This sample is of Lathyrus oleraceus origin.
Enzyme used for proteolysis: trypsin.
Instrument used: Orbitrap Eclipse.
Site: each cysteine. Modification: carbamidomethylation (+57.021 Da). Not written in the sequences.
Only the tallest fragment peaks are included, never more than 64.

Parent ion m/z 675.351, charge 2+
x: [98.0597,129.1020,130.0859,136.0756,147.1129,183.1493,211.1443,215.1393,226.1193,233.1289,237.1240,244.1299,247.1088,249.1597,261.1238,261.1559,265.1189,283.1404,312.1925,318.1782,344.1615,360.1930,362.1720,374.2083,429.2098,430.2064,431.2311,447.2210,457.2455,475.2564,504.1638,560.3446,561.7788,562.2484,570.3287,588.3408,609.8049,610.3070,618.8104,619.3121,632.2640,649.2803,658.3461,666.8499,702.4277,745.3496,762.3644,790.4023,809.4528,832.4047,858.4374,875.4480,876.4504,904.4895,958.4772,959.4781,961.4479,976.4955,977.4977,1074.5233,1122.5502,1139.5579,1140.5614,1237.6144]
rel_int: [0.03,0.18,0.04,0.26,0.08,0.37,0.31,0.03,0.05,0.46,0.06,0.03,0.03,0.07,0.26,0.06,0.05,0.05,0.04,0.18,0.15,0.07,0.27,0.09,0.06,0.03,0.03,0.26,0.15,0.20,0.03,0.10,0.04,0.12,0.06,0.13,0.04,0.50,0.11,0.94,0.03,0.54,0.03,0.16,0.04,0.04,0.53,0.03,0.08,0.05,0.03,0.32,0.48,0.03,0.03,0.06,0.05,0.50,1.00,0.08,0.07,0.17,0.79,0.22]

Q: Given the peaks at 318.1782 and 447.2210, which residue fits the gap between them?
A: A gap of 129.0428 fits glutamate (E), residue mass 129.0426.

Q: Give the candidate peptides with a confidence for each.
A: LPYTLLSDEGNK
Conf.: 99%
Alternatives: none

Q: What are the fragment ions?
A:
ion	m/z
y1-H2O	129.1020
y1-NH3	130.0859
immonium Y	136.0756
y1	147.1129
a2	183.1493
b2	211.1443
int TL	215.1393
int PY-CO	233.1289
int YT-CO	237.1240
y2-NH3	244.1299
int YT-H2O	247.1088
int PY	261.1238
y2	261.1559
int YT	265.1189
y3	318.1782
int PYT-H2O	344.1615
int PYT	362.1720
b3	374.2083
y4-H2O	429.2098
y4	447.2210
b4-H2O	457.2455
b4	475.2564
a5	560.3446
y5	562.2484
b5-H2O	570.3287
b5	588.3408
y11-H2O++	609.8049
y11++	618.8104
y6	649.2803
y7	762.3644
y8	875.4480
y9-H2O	958.4772
y9-NH3	959.4781
y9	976.4955
y10	1139.5579

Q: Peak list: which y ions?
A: y1, y2, y3, y4, y5, y6, y7, y8, y9, y10 and y11.

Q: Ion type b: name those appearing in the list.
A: b2, b3, b4 and b5.

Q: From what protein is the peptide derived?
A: Peroxiredoxin Q, chloroplastic (KIW84_040684, A0A9D5AKE0, Pisum sativum), residues 159 to 170.

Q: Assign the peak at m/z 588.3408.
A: The annotation at m/z 588.3408 is b5, which stands for the first 5 residues (LPYTL), charge 1+.